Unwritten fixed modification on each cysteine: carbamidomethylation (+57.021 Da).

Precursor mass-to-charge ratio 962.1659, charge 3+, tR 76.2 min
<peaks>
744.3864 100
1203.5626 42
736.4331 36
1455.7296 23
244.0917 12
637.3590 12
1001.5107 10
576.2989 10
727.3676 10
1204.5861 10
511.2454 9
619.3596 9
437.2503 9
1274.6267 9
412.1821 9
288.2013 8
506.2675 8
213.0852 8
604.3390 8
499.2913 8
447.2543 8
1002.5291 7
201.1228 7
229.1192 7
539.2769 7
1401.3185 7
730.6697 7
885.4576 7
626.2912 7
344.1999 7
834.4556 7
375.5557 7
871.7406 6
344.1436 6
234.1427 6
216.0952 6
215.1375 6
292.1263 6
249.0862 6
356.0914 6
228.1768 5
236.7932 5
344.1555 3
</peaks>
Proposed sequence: HSLVSLVSTSTLDDLISDSGLPAENVSK (90%)
Modifications: none
Chemical formula: C123H206N32O47
Calculated monoisotopic mass: 2883.4713 Da
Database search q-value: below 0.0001
Protein match: Pyrroline-5-carboxylate reductase catalytic N-terminal domain-containing protein (PTTT1_LOCUS31879, A0A8J9T925)
Residues: 157-184
Organism: Phaeodactylum tricornutum
Order not shown by the fragments: H1-V4, S5-L6, S8-S10, T11-D14, S17-D18, S19-L21, P22-A23, N25-V26, S27-K28
What each peak is: 234.1427 y2, 447.2543 y4, 576.2989 y5, 744.3864 y7, 1001.5107 y10, 1203.5626 y12, 437.2503 b4, 637.3590 b6, 736.4331 b7, 506.2675 b10++, 1455.7296 b14, 727.3676 y7-NH3, 619.3596 b6-H2O, 604.3390 b12-H2O++, 201.1228 int. SL, 215.1375 int. TL, 216.0952 int. EN-CO, 229.1192 int. LD, 244.0917 int. EN, 344.1436 int. LDD, 412.1821 int. PAEN, 511.2454 int. PAENV

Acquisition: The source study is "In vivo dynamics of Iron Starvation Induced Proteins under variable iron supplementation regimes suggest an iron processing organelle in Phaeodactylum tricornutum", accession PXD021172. The analysed material came from Phaeodactylum tricornutum. Sample conditions: material: cells. Digested with trypsin. The data come from Q Exactive Plus.